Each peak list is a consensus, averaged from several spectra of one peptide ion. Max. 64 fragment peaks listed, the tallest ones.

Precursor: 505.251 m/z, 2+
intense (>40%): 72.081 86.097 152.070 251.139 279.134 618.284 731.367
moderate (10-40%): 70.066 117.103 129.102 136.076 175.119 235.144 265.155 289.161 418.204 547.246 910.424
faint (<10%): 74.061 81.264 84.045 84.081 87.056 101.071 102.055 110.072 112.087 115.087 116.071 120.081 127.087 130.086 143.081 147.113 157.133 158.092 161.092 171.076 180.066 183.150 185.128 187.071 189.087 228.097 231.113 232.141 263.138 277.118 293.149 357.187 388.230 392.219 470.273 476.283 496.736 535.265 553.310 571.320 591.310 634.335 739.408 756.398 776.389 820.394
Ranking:
* VY[+15.9949]LAEEGGR	99%
PTMs: oxidation on Y2 | Theoretical neutral mass: 1008.4876 Da | Cleavages seen: 8 of 8 | From protein: Protease 7 (ompT, P09169) | Position in protein: 49-57 | Protein's organism: Escherichia coli | Order not fixed by the main ion series: none
Peak assignments:
- immonium V, 72.08
- immonium E-H2O, 84.05
- immonium L/I, 86.10
- immonium E, 102.06
- immonium R-NH3, 112.09
- immonium Y, 136.08
- int. LA-CO, 157.13
- y1-NH3, 158.09
- y1, 175.12
- int. LA, 185.13
- int. EG, 187.07
- y2, 232.14
- a2, 251.14
- int. Y[+15.9949]L-CO, 265.16
- b2, 279.13
- y3, 289.16
- int. Y[+15.9949]L, 293.15
- b3, 392.22
- y4, 418.20
- precursor-NH3++, 496.74
- y5, 547.25
- y6, 618.28
- y7, 731.37
- y8, 910.42

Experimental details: Organism of origin: Escherichia coli. Acquired with HCD fragmentation.